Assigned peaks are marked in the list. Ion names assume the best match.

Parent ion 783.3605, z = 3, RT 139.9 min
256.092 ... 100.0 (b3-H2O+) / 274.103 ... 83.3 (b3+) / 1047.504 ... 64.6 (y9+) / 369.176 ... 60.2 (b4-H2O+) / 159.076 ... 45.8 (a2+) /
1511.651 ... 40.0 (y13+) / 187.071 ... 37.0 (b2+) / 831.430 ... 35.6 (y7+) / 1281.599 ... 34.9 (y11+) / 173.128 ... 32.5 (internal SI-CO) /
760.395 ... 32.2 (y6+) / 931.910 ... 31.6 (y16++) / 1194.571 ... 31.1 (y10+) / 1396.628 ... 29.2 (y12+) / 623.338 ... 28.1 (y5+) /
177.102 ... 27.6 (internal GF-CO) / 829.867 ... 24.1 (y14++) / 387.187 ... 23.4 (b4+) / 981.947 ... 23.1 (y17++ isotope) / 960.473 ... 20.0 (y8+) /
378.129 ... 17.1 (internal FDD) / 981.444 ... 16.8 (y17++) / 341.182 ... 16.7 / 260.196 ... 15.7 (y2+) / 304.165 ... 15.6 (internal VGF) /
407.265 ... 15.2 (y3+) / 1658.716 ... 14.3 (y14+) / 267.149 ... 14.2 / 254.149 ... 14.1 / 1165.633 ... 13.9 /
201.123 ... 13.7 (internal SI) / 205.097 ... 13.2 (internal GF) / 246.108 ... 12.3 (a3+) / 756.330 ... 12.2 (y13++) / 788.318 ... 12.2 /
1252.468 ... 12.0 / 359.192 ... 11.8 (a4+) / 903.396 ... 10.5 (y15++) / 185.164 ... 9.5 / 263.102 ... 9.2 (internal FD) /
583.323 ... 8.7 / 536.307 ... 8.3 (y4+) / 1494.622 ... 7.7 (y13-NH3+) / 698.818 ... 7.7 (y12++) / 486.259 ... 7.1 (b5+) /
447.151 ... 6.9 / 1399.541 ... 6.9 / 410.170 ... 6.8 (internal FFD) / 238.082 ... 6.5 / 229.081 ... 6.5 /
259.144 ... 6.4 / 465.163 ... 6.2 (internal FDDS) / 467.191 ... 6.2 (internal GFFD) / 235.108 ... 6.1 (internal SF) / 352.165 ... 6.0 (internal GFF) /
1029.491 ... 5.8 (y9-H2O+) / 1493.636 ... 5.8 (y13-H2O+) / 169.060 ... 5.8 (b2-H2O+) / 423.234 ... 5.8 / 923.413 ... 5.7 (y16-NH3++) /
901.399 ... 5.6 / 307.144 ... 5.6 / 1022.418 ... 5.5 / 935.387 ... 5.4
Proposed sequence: DASIVGFFDDSFSEAHSEFLK
Conf.: secure
Cleavages seen: 18 of 20
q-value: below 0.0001
Protein: Protein disulfide-isomerase A3 (PDIA3, P30101)
Residues: 153-173
Species: Homo sapiens
Order taken from the database: D1-A2, L20-K21

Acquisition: Source species: Homo sapiens. The proteins had been digested by trypsin. Instrument for these spectra: Orbitrap Fusion Lumos.